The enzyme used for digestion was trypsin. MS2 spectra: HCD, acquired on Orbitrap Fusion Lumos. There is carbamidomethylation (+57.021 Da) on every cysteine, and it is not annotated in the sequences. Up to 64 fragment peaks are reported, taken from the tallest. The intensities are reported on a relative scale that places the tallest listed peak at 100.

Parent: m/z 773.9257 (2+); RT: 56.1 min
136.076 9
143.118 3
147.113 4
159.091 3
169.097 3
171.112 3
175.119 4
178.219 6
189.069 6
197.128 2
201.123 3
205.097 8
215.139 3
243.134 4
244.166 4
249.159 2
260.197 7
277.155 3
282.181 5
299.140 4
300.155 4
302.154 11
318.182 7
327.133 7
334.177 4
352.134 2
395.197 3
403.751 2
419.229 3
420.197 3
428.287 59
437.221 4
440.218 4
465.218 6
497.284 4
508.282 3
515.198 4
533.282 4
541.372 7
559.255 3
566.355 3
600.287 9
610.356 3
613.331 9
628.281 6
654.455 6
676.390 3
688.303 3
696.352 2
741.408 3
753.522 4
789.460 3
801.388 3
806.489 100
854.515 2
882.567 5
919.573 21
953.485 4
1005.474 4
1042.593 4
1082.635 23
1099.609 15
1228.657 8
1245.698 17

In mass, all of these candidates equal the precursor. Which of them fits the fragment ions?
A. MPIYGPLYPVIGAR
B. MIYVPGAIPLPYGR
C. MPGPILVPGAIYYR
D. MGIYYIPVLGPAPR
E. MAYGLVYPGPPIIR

Candidate D.

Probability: 99%
Assigned peaks: 136.08 (Imm-Y), 143.12 (internal-GI-CO), 169.10 (internal-PA), 171.11 (internal-GI), 175.12 (y1), 189.07 (b2), 197.13 (internal-PV), 249.16 (internal-IY-CO), 277.16 (internal-IY), 299.14 (internal-YY-CO), 302.15 (b3), 327.13 (internal-YY), 334.18 (internal-GIY), 403.75 (y8^2), 437.22 (a4), 440.22 (internal-IYY), 465.22 (b4), 497.28 (y5), 600.29 (a5), 628.28 (b5), 789.46 (y8-NH3), 806.49 (y8), 919.57 (y9), 1082.64 (y10), 1245.70 (y11)